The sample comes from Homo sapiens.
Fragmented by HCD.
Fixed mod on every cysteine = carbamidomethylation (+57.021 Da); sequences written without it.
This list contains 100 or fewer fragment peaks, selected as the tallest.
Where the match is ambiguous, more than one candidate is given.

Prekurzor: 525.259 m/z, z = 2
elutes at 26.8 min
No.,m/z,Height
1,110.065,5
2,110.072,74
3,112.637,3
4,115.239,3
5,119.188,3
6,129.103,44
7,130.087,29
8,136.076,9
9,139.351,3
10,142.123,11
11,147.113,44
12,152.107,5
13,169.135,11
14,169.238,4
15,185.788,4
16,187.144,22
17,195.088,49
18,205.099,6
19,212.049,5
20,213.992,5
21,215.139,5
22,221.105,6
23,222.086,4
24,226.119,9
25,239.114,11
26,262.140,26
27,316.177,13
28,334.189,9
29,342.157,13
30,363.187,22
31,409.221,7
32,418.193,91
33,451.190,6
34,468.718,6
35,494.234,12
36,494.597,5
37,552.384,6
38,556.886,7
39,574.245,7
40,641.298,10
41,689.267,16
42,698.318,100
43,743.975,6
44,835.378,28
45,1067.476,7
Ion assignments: {"y1": 147.11, "y2": 262.14, "y3": 363.19, "y4": 494.23, "y5": 641.30, "y6": 698.32, "y7": 835.38, "y7^2": 418.19, "y8^2": 468.72, "b2": 215.14, "b4": 409.22, "y1-H2O": 129.10, "y1-NH3": 130.09, "b3-H2O": 334.19, "a2": 187.14, "int(HG)": 195.09, "int(GF)": 205.10, "int(TH-H2O)": 221.11, "int(TH)": 239.11, "int(HGF)": 342.16, "immonium H": 110.07}
Shortlist:
1) LTHGFMTDK (confident)
PTMs: none | Intensity explained: 80% | Measured neutral mass: 1048.503 Da | Residues whose order the peaks leave open: none